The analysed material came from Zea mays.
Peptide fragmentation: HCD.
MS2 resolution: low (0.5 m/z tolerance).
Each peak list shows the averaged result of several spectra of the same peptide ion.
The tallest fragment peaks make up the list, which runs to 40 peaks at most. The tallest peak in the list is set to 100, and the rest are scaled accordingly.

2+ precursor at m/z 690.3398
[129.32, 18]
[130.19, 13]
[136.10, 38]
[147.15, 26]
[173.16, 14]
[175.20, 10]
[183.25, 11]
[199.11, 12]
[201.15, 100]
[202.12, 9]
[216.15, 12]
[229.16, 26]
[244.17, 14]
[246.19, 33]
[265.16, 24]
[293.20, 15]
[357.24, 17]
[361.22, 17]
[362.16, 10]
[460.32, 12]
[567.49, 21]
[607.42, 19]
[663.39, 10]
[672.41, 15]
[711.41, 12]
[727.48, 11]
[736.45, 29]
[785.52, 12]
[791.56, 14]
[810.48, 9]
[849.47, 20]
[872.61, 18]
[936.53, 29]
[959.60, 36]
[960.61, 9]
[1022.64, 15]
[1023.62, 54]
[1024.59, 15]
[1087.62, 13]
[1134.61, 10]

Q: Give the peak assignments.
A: {"201.15": "a2", "1023.62": "y9", "246.19": "y2", "736.45": "y6", "936.53": "y8", "229.16": "b2", "147.15": "y1", "567.49": "y10-H2O(2+)", "849.47": "y7", "607.42": "y5", "357.24": "b3", "361.22": "y3", "1024.59": "y9 iso1", "460.32": "y4", "1134.61": "b10 or y10-NH3"}

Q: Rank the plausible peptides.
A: DLQSSLEM[Oxidation]VDVK
Reliability: firm

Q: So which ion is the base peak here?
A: Peak m/z 201.15 -> a2: the first 2 residues (DL), charge 1+, minus CO.

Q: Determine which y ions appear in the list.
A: y1, y2, y3, y4, y5, y6, y7, y8 and y9.

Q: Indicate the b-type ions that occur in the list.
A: b2 and b3.

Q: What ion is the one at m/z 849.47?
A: At m/z 849.47: y7, corresponding to the last 7 residues (LEMVDVK), charge 1+.